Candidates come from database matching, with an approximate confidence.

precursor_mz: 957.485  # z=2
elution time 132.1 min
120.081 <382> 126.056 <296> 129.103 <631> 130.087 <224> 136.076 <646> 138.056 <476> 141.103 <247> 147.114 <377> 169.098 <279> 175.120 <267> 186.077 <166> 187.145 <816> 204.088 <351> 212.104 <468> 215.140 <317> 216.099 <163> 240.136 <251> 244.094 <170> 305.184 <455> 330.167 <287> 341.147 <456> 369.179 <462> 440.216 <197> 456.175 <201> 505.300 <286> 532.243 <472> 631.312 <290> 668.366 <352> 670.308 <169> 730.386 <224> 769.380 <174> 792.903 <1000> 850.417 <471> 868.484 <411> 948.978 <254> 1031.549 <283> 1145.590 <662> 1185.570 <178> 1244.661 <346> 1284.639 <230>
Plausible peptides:
* TLDPNEVNYSIYSISAK: 0.99
Modifications: none | Chemical formula: C85H132N20O30 | Theoretical neutral mass: 1912.9418 Da | Explained intensity: 68% | Order not shown by the fragments: T1-L2, P4-E6, S10-I11, S13-I14, S15-A16
What each peak is:
129.103	y(1)-H2O
130.087	y(1)-NH3
136.076	Imm-Y
147.114	y(1)
187.145	a(2)
212.104	internal PN
215.140	b(2)
216.099	internal NE-CO
244.094	internal NE
305.184	y(3)
330.167	b(3)
341.147	internal PNE
440.216	internal LDPN
456.175	internal DPNE
505.300	y(5)
668.366	y(6)
670.308	b(6)
769.380	b(7)
792.903	y(14)++
850.417	y(15)++
868.484	y(8)
948.978	prec-NH3++
1031.549	y(9)
1145.590	y(10)
1244.661	y(11)

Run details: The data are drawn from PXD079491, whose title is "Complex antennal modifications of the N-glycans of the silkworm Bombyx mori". In terms of species, the sample is from Bombyx mori. Conditions of this sample: extract: HILIC glycopeptide enrichment, trypsin in-solution digest. Digestion of the proteins employed trypsin. Peptides were fragmented with HCD and the spectra were recorded on Q Exactive HF.